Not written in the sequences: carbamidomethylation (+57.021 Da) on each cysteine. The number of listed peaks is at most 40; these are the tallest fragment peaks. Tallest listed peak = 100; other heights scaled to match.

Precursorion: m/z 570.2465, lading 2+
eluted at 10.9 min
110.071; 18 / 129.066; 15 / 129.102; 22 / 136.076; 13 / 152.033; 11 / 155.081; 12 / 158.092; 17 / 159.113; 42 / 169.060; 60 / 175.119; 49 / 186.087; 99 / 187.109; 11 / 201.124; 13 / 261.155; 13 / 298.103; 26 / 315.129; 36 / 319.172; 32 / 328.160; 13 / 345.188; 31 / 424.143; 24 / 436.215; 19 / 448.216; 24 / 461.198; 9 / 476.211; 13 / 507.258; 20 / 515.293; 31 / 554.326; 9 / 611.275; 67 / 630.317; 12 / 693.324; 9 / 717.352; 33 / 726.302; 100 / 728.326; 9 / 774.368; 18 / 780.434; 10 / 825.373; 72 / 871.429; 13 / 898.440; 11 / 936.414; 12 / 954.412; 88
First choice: GQEVDYEGSR
Probability: 90%
Other contenders: -
PTMs: none
Bond coverage: 7 of 9
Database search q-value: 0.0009
Protein's organism: Bos taurus
Measured neutral mass: 1138.478 Da
Ions assigned: 136.076 = imm. Y | 158.092 = a2 | 169.060 = b2-NH3 | 175.119 = y1 | 186.087 = b2 | 298.103 = b3-NH3 | 315.129 = b3 | 319.172 = y3 | 448.216 = y4 | 611.275 = y5 | 726.302 = y6 | 825.373 = y7 | 954.412 = y8

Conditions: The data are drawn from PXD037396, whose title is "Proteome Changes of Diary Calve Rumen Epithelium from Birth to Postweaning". This sample is of Bos taurus origin. Conditions of this sample: strain: Holstein; material: rumen epithelium. The proteins had been digested by trypsin. The fragmentation method was HCD, and the measurements were made on Q Exactive HF.